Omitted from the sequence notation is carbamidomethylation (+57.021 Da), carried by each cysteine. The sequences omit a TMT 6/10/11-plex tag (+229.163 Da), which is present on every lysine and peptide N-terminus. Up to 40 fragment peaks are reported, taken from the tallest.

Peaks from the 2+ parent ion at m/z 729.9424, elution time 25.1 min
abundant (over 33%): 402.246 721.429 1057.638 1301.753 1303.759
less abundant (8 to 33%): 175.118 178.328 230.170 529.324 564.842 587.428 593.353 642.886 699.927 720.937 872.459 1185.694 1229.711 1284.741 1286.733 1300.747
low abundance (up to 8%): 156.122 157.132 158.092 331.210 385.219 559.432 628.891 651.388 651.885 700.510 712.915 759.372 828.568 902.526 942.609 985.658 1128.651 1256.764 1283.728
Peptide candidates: {"KIQNDAGVR": "firm, 99%"}
Monoisotopic mass: 1457.8720 Da
Precursor mass error: -1.2 ppm
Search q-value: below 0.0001
Observed mass: 1457.870 Da
Residues the ladder does not order: none
Peak labels: y1-NH3 = 158.092, y1 = 175.118, cleaved tag = 230.170, y3 = 331.210, y4-NH3 = 385.219, y4 = 402.246, b5++ = 529.324, a1 = 559.432, b6++ = 564.842, b1 = 587.428, b7++ = 593.353, b8++ = 642.886, b2 = 700.510, parent-H2O++ = 720.937, parent-NH3++ = 721.429, y7 = 759.372, b3 = 828.568, y8 = 872.459, b4 = 942.609, b5 = 1057.638, b7 = 1185.694

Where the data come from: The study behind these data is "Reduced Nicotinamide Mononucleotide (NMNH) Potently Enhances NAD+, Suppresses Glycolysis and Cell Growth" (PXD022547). organism=Homo sapiens. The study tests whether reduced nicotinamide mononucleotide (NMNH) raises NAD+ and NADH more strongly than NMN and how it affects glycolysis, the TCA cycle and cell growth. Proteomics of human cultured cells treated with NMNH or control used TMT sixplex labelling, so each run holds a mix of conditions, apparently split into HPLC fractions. The sample: material: cultured cells. The digestion used trypsin. Spectra from Orbitrap Fusion Lumos, fragmentation method HCD.